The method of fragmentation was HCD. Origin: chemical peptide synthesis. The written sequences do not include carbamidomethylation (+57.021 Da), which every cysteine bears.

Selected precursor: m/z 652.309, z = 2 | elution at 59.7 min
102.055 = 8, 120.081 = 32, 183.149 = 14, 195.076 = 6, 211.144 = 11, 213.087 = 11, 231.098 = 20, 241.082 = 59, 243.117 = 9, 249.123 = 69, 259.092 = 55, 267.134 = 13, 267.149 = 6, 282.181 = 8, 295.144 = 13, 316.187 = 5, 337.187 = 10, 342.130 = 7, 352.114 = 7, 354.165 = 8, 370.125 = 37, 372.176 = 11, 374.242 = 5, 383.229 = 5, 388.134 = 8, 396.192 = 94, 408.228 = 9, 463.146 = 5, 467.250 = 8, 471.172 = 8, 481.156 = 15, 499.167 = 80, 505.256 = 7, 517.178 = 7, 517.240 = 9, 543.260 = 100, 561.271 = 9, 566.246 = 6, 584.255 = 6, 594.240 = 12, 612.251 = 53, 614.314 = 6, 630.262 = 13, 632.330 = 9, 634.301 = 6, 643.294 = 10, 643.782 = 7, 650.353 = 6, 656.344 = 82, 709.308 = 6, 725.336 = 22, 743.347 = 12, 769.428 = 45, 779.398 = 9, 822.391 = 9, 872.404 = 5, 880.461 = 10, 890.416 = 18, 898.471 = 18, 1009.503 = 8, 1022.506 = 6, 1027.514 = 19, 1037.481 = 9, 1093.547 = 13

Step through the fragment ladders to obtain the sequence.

Taking the precursor at m/z 652.309 with its charge of 2+, we get a neutral mass of 1302.603 Da.

b ions in order from the N-terminus, measured from a proton (1.007):
b2 259.092: +258.085 = maybe E + E
b3 388.134: +129.042 = E
b4 517.178: +129.044 = E
b5 630.262: +113.084 = L/I
b6 743.347: +113.085 = L/I
b7 890.416: +147.069 = F
b8 1037.481: +147.065 = F
From the last b ion up to MH+ less water: 248.12 = perhaps F + T (order unknown)

That gives [gap 258.085]EELLFF[gap 248.12]; these steps do not settle the rest. Each L may be isoleucine.

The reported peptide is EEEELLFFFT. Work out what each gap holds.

- EE: calculated 258.085, observed 258.085
- FT: calculated 248.116, observed 248.12
The whole peptide comes to 1302.602 Da, against 1302.603 measured.

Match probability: 99%
Annotation: 102.055 is a1, 120.081 is immonium F, 231.098 is a2, 241.082 is b2-H2O, 249.123 is y2-H2O, 259.092 is b2, 267.134 is y2, 267.149 is internal-FF-CO, 295.144 is internal-FF, 354.165 is internal-EEL-H2O, 370.125 is b3-H2O, 372.176 is internal-EEL, 374.242 is internal-LLF, 388.134 is b3, 396.192 is y3-H2O, 408.228 is internal-LFF, 499.167 is b4-H2O, 517.178 is b4, 543.260 is y4-H2O, 561.271 is y4, 612.251 is b5-H2O, 630.262 is b5, 656.344 is y5-H2O, 725.336 is b6-H2O, 743.347 is b6, 769.428 is y6-H2O, 872.404 is b7-H2O, 890.416 is b7, 898.471 is y7-H2O, 1027.514 is y8-H2O, 1037.481 is b8